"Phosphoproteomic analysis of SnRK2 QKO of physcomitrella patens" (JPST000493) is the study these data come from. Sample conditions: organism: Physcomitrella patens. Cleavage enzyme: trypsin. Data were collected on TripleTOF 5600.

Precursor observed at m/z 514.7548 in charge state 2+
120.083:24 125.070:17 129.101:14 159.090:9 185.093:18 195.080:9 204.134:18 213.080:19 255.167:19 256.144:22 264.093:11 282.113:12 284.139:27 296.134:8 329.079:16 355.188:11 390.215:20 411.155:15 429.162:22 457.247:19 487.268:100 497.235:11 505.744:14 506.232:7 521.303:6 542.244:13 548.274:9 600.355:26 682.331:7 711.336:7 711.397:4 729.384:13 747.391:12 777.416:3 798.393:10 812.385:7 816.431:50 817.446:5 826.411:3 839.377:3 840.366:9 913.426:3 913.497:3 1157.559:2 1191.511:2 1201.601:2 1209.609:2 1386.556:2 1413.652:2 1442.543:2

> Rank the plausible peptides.
  DPSEIPWGK | 99%

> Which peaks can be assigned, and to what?
y1-H2O	129.101
immonium W	159.090
a2	185.093
b2-H2O	195.080
y2	204.134
internal PW-CO	256.144
b3-H2O	282.113
internal PW	284.139
y3	390.215
b4-H2O	411.155
b4	429.162
y8²⁺	457.247
y4	487.268
p-H2O²⁺	505.744
b5	542.244
y5	600.355
y6	729.384
y7	816.431

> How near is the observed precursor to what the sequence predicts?
Computed m/z 514.7560, giving -2.3 ppm error.

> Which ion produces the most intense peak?
The peak at m/z 487.268 belongs to y4, i.e. the last 4 residues (PWGK), charge 1+.

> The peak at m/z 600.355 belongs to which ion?
At m/z 600.355 the ion is y5, which denotes the last 5 residues (IPWGK), charge 1+.

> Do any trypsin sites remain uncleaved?
None.